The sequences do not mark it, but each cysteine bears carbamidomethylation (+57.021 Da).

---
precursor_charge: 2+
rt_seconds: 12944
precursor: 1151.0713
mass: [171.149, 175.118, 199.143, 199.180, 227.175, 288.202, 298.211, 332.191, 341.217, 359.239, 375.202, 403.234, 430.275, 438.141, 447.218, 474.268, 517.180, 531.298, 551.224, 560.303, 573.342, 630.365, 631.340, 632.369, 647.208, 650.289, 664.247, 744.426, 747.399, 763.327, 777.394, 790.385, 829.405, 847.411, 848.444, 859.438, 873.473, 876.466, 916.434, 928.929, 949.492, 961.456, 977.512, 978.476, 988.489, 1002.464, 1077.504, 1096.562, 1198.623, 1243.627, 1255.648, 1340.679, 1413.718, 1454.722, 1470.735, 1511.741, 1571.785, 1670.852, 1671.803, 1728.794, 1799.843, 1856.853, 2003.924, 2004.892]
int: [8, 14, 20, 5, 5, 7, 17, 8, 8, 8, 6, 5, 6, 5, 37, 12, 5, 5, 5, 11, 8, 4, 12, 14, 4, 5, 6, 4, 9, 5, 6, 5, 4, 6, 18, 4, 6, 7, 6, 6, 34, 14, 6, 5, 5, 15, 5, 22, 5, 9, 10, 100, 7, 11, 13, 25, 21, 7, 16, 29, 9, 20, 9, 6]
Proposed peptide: VVVFGAGCGNPFFTTDTTAALR
ID confidence: firm, 99%
Modifications: only the fixed ones; Theoretical neutral mass: 2300.1260 Da; Error: +0.9 ppm; Share of listed intensity explained: 62%; Backbone bonds with an ion: 19 of 21; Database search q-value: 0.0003; Precursor neutral mass: 2300.128 Da; Stretches of unproven order: none
Ions assigned: a2+ = 171.149, y1+ = 175.118, b2+ = 199.143, y2+ = 288.202, b3+ = 298.211, y3+ = 359.239, int VFGA = 375.202, int VVFG = 403.234, y4+ = 430.275, b6+ = 573.342, b7+ = 630.365, y6+ = 632.369, y7+ = 747.399, b8+ = 790.385, b9-H2O+ = 829.405, b9+ = 847.411, y8+ = 848.444, y18++ = 928.929, y9+ = 949.492, b10+ = 961.456, y19++ = 1002.464, y10+ = 1096.562, y11+ = 1243.627, y12+ = 1340.679, y13+ = 1454.722, y14+ = 1511.741, y16+ = 1728.794, y17+ = 1799.843, y18+ = 1856.853, y19+ = 2003.924

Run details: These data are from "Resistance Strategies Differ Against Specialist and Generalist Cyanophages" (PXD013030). Sample conditions: organism: Synechococcus; treatment: cyanophage infection. The proteins were cleaved with trypsin. Mass spectrometer Q Exactive, fragmentation HCD.